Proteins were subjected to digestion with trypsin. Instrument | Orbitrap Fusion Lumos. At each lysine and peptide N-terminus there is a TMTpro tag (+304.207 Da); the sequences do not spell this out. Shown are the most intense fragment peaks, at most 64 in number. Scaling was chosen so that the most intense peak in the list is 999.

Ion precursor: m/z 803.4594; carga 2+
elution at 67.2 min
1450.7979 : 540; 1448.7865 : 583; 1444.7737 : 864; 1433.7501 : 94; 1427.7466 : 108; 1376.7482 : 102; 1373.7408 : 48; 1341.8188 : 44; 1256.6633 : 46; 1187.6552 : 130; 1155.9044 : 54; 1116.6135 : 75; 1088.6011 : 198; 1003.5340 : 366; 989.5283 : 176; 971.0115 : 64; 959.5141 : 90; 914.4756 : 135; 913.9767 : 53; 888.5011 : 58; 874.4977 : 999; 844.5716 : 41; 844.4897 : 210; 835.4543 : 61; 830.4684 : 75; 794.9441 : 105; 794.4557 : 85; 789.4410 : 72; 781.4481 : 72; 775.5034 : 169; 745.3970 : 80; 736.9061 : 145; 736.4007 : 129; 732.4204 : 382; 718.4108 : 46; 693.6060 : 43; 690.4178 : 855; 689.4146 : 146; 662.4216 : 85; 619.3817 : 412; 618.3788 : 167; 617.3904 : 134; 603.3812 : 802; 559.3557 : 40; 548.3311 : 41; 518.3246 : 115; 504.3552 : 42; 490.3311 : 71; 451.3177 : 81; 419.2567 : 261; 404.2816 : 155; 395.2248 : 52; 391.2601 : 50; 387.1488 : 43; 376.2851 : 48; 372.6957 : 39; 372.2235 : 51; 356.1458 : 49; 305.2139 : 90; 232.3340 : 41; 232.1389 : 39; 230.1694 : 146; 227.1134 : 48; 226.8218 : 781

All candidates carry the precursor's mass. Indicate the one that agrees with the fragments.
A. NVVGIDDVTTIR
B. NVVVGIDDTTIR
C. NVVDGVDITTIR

Chosen: C (NVVDGVDITTIR). Matches among the b and y ions: 7 for A, 7 for B and 14 for C.

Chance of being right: 99%
Fragment annotation:
305.2139  cleaved tag
372.2235  y(3)-NH3+
387.1488  int DGVD
391.2601  a(1)+
419.2567  b(1)+
490.3311  a(2)+
518.3246  b(2)+
603.3812  y(5)+
617.3904  b(3)+
718.4108  y(6)+
732.4204  b(4)+
789.4410  b(5)+
794.4557  prec-H2O++
794.9441  prec-NH3++
874.4977  y(8)+
888.5011  b(6)+
989.5283  y(9)+
1003.5340  b(7)+
1088.6011  y(10)+
1116.6135  b(8)+
1187.6552  y(11)+